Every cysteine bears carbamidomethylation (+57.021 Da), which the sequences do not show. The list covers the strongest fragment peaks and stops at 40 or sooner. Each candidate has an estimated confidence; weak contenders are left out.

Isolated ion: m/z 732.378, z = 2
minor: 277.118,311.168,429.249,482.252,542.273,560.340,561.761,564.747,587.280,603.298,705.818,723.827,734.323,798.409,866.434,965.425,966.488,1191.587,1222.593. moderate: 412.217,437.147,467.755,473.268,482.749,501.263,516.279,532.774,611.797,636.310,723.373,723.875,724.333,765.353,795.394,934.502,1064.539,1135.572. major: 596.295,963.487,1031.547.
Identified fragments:
- 795.394: y7
- 866.434: y8
- 963.487: y9
- 482.252: y9(2+)
- 1064.539: y10
- 532.774: y10(2+)
- 1135.572: y11
- 1222.593: y12
- 611.797: y12(2+)
- 501.263: b6
- 603.298: y12-NH3(2+)
- 311.168: b4-H2O
- 473.268: a6
- 723.373: p-H2O(2+)
- 723.875: p-NH3(2+)
Best hit: GLASATPATSTSMIR [90%]
PTMs: none | Monoisotopic mass: 1462.7450 Da | Intensity explained: 46% | Bonds covered: 6 of 14 | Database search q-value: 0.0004 | Protein: Dihydropyrimidine dehydrogenase [NADP(+)] (DPYD, Q12882) | Protein positions: 547-561 | Species: Homo sapiens | Termini: one end was not made by the enzyme | Residues whose order the peaks leave open: G1-A3, T9-R15

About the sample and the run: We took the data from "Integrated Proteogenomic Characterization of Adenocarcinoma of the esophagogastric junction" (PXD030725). Taxon: Homo sapiens. Experimental condition: material: esophagogastric junction tissue. Enzymatic digestion was performed using trypsin. The spectra were recorded on autoflex.